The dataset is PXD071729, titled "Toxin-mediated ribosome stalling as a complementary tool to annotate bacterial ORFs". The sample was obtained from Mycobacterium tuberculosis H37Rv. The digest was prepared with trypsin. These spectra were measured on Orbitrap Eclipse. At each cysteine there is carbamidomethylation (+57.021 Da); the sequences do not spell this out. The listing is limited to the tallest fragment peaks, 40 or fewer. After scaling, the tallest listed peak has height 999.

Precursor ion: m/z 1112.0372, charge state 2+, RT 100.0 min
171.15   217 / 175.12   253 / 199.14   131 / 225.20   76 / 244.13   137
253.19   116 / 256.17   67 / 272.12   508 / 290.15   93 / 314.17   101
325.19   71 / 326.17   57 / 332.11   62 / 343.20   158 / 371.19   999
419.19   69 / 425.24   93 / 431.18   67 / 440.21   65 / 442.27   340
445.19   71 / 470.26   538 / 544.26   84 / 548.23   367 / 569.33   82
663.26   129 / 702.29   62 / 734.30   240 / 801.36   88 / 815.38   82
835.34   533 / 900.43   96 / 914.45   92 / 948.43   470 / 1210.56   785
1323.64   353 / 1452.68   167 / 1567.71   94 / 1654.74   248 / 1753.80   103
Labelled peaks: 175.12 [y1 +R] | 290.15 [y2 +D] | 419.19 [y3 +E] | 548.23 [y4 +E] | 663.26 [y5 +D] | 734.30 [y6 +A] | 835.34 [y7 +T] | 948.43 [y8 +L] | 1210.56 [y10 +VY] | 1323.64 [y11 +I] | 1452.68 [y12 +E] | 1567.71 [y13 +D] | 1654.74 [y14 +S] | 1753.80 [y15 +V] | 199.14 [b2 +VV] | 314.17 [b3 +D] | 371.19 [b4 +G] | 470.26 [b5 +V] | 569.33 [b6 +V] | 900.43 [b9 +SDE] | 171.15 [a2] | 343.20 [a4] | 442.27 [a5] | 256.17 [internal GVV] | 272.12 [internal VDG] | 332.11 [internal SDE] | 431.18 [internal VSDE] | 445.19 [internal SDEI]
Best match: VVDGVVSDEIVYLTADEEDR [tentative]; else VVDGVVSDELVYLTADEEDR [tentative]
The I/L forms fit the peaks equally well.
Observed mass: 2222.060 Da